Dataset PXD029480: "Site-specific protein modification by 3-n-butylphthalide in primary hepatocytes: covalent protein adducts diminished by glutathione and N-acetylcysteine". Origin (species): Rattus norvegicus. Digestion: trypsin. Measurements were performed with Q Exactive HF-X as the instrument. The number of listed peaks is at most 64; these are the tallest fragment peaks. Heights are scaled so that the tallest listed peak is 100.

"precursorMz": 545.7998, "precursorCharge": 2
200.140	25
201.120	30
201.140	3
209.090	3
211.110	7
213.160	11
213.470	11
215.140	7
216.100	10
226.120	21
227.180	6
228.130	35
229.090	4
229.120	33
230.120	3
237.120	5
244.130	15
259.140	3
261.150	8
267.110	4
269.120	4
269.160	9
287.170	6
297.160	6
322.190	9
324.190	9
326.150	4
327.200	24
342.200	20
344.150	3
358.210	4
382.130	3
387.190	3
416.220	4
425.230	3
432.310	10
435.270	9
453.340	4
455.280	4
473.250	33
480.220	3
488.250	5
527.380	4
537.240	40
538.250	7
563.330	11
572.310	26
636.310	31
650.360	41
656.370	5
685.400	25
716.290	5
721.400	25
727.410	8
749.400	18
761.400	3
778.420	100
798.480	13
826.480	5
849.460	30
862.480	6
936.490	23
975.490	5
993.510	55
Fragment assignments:
- 480.220: y4
- 537.240: y5
- 269.120: y5^2
- 636.310: y6
- 749.400: y7
- 862.480: y8
- 229.120: b2
- 342.200: b3
- 455.280: b4
- 259.140: y2-NH3
- 416.220: y4-CH4SO
- 572.310: y6-CH4SO
- 685.400: y7-CH4SO
- 798.480: y8-CH4SO
- 211.110: b2-H2O
- 324.190: b3-H2O
- 201.120: a2
- 327.200: int LVGG
Hits:
1. EVILVGGM(ox)TR	99%
Elemental formula: C46H83N13O15S
Theoretical neutral mass: 1089.5852 Da
Intensity explained: 33%
Bond coverage: 5 of 9
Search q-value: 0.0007
Observed mass: 1089.585 Da
Termini: one end was not made by the enzyme
Residues whose order the peaks leave open: E1-V2, G7-R10